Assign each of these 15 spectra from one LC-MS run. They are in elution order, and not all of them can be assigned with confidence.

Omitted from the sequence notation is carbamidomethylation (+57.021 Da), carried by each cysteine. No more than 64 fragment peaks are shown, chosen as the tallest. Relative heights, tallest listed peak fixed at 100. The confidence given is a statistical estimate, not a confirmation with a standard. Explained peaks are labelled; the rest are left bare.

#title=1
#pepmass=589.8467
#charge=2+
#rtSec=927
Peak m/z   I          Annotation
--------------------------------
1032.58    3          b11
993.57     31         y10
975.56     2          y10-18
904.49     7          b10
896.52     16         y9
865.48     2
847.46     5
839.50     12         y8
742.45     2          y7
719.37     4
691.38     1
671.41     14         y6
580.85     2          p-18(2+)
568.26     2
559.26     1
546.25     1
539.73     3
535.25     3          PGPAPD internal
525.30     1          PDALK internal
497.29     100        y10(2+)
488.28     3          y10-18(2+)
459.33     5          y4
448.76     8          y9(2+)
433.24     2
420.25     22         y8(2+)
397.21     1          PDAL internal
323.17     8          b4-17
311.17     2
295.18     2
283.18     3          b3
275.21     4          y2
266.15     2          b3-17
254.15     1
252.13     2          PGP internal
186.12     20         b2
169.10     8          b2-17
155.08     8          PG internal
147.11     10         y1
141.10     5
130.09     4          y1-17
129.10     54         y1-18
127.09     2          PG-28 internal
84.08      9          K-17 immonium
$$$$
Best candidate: GKPGPAPDALKK (firm)
Monoisotopic mass: 1177.6819 Da
Error: -2.6 ppm
Bond coverage: 8 of 11
Order not shown by the fragments: G1-K2, P7-D8, A9-L10

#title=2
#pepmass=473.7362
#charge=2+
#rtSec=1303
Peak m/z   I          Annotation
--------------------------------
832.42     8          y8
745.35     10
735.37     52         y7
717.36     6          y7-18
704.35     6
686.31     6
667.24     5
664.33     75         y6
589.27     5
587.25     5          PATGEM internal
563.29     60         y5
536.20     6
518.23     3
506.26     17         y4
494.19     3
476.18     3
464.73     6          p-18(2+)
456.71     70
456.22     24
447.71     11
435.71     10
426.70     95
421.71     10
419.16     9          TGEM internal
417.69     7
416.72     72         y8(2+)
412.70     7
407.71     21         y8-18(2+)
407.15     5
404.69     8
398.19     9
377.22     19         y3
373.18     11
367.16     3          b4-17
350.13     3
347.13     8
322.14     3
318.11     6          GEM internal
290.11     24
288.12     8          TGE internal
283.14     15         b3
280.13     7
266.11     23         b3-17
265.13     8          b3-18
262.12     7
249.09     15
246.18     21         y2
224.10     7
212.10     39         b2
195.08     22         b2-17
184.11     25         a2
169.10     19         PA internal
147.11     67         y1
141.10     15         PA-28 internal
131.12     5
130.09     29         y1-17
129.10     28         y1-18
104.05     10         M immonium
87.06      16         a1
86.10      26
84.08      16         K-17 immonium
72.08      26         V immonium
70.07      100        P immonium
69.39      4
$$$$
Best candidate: NPATGEMVK (firm)
Monoisotopic mass: 945.4590 Da
Error: -1.2 ppm
Bond coverage: 8 of 8
Order not shown by the fragments: none

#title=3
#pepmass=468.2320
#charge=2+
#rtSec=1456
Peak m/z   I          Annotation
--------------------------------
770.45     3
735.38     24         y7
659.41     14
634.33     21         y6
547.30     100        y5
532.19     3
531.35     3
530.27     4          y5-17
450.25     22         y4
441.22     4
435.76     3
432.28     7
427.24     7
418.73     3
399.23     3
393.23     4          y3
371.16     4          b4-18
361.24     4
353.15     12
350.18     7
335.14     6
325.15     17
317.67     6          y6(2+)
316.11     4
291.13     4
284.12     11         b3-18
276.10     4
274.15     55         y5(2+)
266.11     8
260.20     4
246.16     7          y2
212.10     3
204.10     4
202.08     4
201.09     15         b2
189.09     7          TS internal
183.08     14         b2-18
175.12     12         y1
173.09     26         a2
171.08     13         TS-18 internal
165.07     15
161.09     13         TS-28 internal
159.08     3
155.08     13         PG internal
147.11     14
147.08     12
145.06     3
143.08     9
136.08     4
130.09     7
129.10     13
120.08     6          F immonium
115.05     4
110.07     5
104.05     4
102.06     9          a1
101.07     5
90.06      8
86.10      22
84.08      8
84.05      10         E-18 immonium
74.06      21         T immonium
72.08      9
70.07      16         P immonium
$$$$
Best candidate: EATSPGFAR (firm)
Monoisotopic mass: 934.4508 Da
Error: -1.5 ppm
Bond coverage: 7 of 8
Order not shown by the fragments: E1-A2

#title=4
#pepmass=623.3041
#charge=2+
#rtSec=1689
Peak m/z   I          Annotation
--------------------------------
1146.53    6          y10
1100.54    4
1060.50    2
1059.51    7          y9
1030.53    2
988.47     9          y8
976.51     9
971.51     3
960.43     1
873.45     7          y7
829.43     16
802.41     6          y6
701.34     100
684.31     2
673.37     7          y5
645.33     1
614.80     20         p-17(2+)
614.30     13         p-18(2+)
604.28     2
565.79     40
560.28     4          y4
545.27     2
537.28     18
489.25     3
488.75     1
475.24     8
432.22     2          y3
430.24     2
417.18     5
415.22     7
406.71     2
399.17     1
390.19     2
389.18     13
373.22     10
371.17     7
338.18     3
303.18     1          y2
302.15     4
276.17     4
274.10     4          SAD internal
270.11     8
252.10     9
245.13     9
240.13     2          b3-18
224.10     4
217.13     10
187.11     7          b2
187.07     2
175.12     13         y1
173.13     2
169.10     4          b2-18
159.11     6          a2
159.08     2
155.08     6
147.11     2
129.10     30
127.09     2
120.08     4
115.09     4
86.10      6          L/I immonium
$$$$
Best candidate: VSADAELQEQR (firm)
Monoisotopic mass: 1244.5997 Da
Error: -4.9 ppm
Bond coverage: 10 of 10
Order not shown by the fragments: none

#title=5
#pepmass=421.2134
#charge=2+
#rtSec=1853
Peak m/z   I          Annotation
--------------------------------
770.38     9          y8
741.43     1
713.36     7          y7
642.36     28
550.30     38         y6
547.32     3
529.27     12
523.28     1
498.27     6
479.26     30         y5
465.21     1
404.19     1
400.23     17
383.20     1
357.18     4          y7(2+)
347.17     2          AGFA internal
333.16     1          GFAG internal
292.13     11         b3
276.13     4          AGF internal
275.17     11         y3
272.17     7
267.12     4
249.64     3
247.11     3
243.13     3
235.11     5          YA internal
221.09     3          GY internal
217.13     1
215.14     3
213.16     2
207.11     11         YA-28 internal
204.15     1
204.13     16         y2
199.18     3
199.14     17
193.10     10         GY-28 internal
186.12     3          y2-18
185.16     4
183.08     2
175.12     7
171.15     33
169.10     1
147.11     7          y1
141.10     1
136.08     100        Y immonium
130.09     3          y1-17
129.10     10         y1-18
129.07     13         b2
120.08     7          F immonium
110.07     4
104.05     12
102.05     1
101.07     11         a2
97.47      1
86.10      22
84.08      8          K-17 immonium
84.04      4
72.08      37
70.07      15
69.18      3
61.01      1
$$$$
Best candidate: AGYAGFAGK (firm)
Monoisotopic mass: 840.4130 Da
Error: -0.9 ppm
Bond coverage: 7 of 8
Order not shown by the fragments: G5-F6

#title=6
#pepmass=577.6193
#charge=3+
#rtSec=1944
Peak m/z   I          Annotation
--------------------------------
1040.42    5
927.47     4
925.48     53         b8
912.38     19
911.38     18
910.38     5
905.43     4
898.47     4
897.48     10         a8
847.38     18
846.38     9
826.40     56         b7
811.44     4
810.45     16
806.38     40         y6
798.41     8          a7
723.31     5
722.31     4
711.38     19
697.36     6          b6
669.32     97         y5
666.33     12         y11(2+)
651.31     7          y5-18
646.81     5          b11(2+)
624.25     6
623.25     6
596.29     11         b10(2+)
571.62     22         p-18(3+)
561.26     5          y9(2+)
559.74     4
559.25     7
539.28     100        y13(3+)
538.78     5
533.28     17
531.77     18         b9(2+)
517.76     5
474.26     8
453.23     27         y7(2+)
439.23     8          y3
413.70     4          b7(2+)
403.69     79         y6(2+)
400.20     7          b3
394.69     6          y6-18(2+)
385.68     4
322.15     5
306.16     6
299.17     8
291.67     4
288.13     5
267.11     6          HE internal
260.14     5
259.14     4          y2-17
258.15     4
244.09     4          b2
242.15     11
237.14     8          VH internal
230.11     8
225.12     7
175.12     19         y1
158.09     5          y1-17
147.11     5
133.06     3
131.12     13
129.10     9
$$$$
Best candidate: DQRPLSEVHETYTR (firm)
Monoisotopic mass: 1729.8384 Da
Error: -1.3 ppm
Bond coverage: 11 of 13
Order not shown by the fragments: P4-L5, Y12-T13

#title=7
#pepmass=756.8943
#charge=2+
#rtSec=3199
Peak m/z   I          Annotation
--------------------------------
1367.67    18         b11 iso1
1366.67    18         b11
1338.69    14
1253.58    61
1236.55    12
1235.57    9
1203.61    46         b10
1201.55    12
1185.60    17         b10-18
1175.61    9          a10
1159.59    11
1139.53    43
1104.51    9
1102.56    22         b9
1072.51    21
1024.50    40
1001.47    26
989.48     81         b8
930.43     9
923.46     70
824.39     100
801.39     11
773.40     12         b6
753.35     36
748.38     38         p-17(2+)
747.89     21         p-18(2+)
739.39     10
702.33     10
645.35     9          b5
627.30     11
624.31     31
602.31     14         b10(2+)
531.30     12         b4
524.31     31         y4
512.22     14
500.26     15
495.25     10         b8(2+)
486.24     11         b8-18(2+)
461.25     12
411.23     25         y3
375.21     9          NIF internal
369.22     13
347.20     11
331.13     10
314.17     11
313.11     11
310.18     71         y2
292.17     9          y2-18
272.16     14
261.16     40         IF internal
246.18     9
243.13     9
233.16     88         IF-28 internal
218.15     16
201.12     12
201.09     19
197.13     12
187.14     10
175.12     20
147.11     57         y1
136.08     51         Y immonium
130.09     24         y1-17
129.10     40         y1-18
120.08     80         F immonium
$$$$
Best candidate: RNIFNQTDLTYK (firm)
Monoisotopic mass: 1511.7732 Da
Error: +0.5 ppm
Bond coverage: 7 of 11
Order not shown by the fragments: R1-F4, T7-D8

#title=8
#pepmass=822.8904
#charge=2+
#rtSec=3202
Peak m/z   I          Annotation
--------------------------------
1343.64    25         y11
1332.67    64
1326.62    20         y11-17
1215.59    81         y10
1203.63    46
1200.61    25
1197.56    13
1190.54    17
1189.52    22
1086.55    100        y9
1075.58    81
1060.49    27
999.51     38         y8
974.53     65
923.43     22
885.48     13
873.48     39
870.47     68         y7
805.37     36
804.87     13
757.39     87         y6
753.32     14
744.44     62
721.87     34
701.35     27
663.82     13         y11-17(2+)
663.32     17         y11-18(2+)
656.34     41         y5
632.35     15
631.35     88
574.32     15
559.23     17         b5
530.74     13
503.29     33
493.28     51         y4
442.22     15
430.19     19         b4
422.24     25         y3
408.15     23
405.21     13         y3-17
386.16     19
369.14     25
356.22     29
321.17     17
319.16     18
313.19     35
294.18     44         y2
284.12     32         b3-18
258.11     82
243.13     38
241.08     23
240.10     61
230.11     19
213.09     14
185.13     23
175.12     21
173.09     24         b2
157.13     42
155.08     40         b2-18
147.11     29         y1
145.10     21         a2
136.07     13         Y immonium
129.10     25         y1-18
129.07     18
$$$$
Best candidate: ATEQESEITYAQFK (firm)
Monoisotopic mass: 1643.7679 Da
Error: -1.0 ppm
Bond coverage: 12 of 13
Order not shown by the fragments: A1-T2
Probable co-eluting peptide: AIQEQTTELGASIQR (2+), giving 175.12 is y1, 185.13 is b2, 313.19 is b3, 503.29 is y4, 631.35 is y6, 744.44 is y7, 873.48 is y8, 974.53 is y9, 1075.58 is y10, 1203.63 is y11, 1332.67 is y12

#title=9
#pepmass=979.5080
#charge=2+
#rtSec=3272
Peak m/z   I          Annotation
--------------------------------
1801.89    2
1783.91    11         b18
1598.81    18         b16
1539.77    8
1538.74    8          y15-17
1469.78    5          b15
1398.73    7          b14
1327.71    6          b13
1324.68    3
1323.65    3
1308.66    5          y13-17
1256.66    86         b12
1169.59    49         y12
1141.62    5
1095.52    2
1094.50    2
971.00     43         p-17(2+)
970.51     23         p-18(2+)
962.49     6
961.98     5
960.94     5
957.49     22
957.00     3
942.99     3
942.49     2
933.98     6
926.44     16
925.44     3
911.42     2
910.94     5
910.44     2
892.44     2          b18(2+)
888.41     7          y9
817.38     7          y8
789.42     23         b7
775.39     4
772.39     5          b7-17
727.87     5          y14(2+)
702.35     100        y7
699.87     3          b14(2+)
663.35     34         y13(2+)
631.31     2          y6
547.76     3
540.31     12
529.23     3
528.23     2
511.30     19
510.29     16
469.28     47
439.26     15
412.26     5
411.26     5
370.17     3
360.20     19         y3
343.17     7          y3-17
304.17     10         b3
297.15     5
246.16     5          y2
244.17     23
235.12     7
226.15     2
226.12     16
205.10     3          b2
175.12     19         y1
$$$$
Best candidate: FGVVTERPLAADAAAENAR (firm)
Monoisotopic mass: 1957.0017 Da
Error: -0.1 ppm
Bond coverage: 14 of 18
Order not shown by the fragments: F1-G2, V4-T5, P8-A10

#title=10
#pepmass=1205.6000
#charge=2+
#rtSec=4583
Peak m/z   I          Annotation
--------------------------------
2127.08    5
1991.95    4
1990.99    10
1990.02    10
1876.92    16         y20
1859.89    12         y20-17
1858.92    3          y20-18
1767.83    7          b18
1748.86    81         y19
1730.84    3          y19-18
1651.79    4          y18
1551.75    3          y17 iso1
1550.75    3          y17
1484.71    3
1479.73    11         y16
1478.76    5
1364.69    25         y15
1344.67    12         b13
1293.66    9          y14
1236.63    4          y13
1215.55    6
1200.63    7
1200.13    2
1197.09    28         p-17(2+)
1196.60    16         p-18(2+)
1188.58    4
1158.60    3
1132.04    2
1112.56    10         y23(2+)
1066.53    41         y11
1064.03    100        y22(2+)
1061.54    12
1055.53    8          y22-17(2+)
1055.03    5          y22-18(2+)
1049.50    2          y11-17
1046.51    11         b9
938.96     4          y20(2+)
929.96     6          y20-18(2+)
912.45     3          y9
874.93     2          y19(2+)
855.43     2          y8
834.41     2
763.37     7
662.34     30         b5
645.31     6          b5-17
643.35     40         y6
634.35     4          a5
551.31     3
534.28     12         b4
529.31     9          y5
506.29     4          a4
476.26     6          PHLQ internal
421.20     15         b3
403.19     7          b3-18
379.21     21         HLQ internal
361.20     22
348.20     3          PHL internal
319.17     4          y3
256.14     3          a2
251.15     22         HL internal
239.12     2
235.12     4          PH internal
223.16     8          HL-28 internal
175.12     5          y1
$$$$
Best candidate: WPHLQPTADAGGLPGGPDNPLGSR (firm)
Monoisotopic mass: 2409.1826 Da
Error: +1.2 ppm
Bond coverage: 18 of 23
Order not shown by the fragments: G12-L13, P14-G15, P17-D18, P20-L21, G22-S23

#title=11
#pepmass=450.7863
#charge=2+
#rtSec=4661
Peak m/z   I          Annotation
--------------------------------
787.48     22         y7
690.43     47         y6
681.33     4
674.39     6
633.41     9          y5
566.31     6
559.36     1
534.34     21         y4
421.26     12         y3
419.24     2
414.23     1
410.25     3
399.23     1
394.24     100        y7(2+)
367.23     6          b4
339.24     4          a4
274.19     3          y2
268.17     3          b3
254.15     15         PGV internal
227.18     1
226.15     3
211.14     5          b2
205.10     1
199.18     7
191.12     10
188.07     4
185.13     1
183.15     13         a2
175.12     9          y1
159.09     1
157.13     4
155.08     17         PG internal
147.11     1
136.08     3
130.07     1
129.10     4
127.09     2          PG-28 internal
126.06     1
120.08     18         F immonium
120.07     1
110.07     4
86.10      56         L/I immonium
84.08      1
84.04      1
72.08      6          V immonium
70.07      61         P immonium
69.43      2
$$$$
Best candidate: LPGVLFVR (firm)
Monoisotopic mass: 899.5593 Da
Error: -1.4 ppm
Bond coverage: 7 of 7
Order not shown by the fragments: none

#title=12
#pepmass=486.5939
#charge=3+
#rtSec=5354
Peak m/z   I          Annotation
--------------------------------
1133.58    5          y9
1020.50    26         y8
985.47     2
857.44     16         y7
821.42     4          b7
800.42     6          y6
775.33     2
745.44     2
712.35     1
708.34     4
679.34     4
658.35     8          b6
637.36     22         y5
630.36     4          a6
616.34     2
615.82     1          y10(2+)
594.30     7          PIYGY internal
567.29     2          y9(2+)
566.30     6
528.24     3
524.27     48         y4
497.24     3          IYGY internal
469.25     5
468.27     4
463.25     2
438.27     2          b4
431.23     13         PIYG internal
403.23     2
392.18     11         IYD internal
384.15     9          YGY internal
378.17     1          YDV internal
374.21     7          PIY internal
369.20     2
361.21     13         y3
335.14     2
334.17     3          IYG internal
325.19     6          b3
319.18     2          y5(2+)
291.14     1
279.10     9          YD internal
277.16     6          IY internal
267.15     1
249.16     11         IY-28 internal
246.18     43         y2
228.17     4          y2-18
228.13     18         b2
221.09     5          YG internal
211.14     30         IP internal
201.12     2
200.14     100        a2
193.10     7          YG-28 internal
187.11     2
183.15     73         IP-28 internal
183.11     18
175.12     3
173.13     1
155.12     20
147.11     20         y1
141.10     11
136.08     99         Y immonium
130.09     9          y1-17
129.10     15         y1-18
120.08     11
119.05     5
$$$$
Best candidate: NIPIYGYIYDVK (firm)
Monoisotopic mass: 1456.7602 Da
Error: -0.2 ppm
Bond coverage: 10 of 11
Order not shown by the fragments: N1-I2

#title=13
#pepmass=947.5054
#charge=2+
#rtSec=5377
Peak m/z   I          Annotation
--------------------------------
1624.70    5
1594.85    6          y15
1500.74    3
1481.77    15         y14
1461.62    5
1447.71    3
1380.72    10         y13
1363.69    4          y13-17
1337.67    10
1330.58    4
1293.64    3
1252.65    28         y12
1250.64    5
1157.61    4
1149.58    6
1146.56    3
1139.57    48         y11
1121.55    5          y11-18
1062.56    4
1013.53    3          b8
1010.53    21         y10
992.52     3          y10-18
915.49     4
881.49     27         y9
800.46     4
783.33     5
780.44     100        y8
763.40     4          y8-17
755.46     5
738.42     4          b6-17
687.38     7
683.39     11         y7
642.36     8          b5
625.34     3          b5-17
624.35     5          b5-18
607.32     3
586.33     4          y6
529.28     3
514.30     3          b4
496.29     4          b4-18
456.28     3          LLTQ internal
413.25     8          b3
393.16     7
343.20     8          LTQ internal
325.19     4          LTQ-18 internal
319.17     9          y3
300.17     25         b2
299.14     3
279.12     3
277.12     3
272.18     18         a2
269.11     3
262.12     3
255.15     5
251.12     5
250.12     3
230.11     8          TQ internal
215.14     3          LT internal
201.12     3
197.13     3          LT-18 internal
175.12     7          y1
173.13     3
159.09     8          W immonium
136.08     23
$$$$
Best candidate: WLLTQIEETPPPAVSGR (firm)
Monoisotopic mass: 1892.9996 Da
Error: -1.8 ppm
Bond coverage: 12 of 16
Order not shown by the fragments: W1-L2, P12-V14, S15-G16

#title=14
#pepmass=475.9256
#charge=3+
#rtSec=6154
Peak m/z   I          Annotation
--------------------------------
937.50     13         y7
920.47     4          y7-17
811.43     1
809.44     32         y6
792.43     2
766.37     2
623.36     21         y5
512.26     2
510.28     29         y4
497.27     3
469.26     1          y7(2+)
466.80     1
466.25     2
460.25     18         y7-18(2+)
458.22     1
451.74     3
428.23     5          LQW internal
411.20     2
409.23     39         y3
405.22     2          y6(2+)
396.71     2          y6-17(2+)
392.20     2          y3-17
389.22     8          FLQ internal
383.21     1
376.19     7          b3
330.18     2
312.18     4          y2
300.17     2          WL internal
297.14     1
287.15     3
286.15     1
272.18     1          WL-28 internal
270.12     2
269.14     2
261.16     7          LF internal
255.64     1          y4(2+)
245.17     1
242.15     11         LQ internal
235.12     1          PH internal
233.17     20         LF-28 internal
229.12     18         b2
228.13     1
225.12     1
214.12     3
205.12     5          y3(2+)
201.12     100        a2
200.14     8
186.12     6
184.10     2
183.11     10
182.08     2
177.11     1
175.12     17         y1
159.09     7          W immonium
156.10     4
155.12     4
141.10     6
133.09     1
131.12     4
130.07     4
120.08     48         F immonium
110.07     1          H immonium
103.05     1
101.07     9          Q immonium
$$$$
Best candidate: DLFLQWLTPHR (firm)
Monoisotopic mass: 1424.7565 Da
Error: -1.0 ppm
Bond coverage: 9 of 10
Order not shown by the fragments: D1-L2

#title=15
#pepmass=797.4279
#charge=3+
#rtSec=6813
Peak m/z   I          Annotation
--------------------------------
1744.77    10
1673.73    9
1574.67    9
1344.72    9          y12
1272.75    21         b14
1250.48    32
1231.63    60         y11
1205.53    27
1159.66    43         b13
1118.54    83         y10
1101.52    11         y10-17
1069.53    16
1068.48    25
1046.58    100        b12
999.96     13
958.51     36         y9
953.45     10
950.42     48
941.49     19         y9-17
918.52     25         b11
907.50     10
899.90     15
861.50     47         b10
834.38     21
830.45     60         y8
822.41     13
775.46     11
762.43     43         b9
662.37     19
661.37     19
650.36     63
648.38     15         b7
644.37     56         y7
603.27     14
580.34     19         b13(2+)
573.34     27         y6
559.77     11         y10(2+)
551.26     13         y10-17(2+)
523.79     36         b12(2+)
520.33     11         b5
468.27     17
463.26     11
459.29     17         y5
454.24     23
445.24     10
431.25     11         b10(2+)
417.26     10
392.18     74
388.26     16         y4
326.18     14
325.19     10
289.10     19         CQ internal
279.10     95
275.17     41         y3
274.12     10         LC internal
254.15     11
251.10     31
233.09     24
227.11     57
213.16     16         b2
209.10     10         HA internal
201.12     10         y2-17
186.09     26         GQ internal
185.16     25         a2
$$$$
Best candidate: VLVHAGAGGVGQILCQWANALGAK (tentative) / VLVHAGAGGVGQLLCQWANALGAK (speculative)
I/L variants: identical fragment masses.

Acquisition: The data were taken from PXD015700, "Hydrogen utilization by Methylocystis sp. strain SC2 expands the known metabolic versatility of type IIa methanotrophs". Sample species: Methylocystis hydrogenophila. Experimental condition: strain: SC2; material: cells. Digest: trypsin. Instrument for these spectra: Q Exactive.